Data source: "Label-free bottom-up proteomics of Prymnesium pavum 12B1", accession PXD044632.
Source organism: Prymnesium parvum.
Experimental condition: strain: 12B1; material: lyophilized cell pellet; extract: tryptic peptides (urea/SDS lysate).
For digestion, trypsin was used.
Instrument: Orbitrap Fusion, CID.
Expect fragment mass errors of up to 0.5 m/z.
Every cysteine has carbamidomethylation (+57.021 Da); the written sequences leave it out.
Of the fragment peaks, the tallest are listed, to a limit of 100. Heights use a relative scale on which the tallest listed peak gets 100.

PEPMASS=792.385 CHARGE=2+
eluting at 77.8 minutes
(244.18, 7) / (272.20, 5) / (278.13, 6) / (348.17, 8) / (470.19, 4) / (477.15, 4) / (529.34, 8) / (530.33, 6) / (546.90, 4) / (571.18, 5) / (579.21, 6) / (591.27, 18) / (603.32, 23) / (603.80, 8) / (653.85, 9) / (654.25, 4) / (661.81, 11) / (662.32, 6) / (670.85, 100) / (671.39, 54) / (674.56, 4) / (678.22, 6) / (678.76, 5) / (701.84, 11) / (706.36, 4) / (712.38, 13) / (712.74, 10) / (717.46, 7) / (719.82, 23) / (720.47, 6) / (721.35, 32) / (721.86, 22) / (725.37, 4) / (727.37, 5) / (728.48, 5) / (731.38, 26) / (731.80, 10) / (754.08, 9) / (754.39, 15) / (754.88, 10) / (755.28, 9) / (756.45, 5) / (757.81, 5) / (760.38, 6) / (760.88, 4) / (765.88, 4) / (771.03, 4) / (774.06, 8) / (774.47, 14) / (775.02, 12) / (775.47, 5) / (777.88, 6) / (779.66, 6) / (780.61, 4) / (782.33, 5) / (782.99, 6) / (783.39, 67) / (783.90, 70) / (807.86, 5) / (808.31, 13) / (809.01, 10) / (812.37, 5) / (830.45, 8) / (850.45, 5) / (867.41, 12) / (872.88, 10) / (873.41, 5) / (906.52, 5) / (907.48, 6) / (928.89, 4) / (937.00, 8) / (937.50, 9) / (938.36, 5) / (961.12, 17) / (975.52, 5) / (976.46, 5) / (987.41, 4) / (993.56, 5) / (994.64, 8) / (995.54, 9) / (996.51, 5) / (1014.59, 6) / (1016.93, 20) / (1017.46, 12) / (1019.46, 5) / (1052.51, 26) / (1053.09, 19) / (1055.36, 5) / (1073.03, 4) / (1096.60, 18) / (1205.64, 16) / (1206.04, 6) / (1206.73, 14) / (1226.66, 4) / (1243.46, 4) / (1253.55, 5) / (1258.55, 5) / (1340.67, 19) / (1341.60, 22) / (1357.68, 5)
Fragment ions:
* 348.17 = y4
* 477.15 = y5 +E
* 591.27 = y6 +N
* 754.39 = y7 +Y
* 867.41 = y8 +L
* 995.54 = y9 +Q
* 1096.60 = y10 +T
* 1340.67 = y12 +PF
* 670.85 = y12^2
* 721.35 = y13^2 +T
* 244.18 = b3 +AAT
* 717.46 = b7
* 830.45 = b8 +L
* 993.56 = b9 +Y
* 850.45 = y8-NH3
* 1226.66 = y11-NH3
* 712.38 = y13-H2O^2
* 470.19 = b5-H2O
* 812.37 = b8-H2O
* 975.52 = b9-H2O
* 783.39 = p-H2O^2
* 996.51 = y9+i
Sequence: AATPFTQLYNEGGSK
Posterior probability: 0.99
Competing matches: -
Mods: none | Molecular formula: C70H106N18O24 | Monoisotopic mass: 1582.7627 Da | Matched intensity: 32% | Precursor neutral mass: 1582.755 Da